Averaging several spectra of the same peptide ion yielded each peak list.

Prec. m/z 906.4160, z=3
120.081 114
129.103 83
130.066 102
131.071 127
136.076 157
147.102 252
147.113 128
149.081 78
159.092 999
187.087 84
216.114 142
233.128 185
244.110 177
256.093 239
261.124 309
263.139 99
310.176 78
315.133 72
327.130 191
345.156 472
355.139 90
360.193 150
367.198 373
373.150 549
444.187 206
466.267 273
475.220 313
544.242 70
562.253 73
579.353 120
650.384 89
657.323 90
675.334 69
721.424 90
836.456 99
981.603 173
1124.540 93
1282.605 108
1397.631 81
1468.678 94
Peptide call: AGWNAYIDNLMADGTC[Carbamidomethyl]QDAAIVGYK, probability 99%
Mods: carbamidomethylation on C16 | Formula: C118H177N31O39S2 | Calculated monoisotopic mass: 2716.2261 Da
Ion assignments:
- W immonium, 159.092
- y3, 367.198
- y4, 466.267
- Y immonium, 136.076
- y1, 147.113
- y5, 579.353
- y12, 1282.605
- y8, 836.456
- y14, 1468.678
- y10, 1124.540
- y7, 721.424
- y6, 650.384
- y1-H2O, 129.103
- y13, 1397.631
- y2, 310.176
- int QDA, 315.133

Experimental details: Sample organism: Escherichia coli. Fragmentation used: HCD.